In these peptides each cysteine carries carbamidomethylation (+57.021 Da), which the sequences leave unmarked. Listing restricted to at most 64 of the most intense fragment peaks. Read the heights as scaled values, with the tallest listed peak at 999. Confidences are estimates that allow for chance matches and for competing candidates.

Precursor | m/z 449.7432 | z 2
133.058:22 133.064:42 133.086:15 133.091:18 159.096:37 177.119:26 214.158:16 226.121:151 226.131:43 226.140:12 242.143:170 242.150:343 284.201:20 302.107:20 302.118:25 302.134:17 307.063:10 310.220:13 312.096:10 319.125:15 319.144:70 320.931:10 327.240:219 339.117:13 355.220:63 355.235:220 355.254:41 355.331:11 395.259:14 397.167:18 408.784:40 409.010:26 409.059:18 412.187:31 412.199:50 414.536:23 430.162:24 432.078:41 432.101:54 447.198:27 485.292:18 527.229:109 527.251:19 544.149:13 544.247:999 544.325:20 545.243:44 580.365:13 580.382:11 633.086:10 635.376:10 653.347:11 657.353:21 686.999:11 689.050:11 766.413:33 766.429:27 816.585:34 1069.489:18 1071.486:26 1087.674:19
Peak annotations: 319.144 (y2 +WN) | 447.198 (y3 +Q) | 544.247 (y4 +P) | 242.150 (b3 +AGL) | 355.235 (b4 +I) | 766.429 (b7 +PQW) | 302.118 (y2-NH3) | 527.229 (y4-NH3) | 214.158 (a3) | 327.240 (a4) | 226.121 (internal-PQ) | 412.199 (internal-PQW)
Suggested sequence: AGLIPQWN - 0.99
Modifications: none
Elemental formula: C42H63N11O11
Precursor error: +1.1 ppm
Explained intensity: 64%
Bonds covered: 5 of 7
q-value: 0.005
Neutral mass: 897.472 Da
Termini: one end was not made by the enzyme
Order not shown by the fragments: A1-L3

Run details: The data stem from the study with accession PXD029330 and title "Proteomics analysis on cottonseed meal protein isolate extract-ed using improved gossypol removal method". Sample origin: Gossypium hirsutum. Recorded for this sample: material: cottonseed meal protein isolate; treatment: gossypol removal (phosphoric acid in ethanol). The proteins underwent trypsin digestion. What were the spectra measured on? TripleTOF 6600.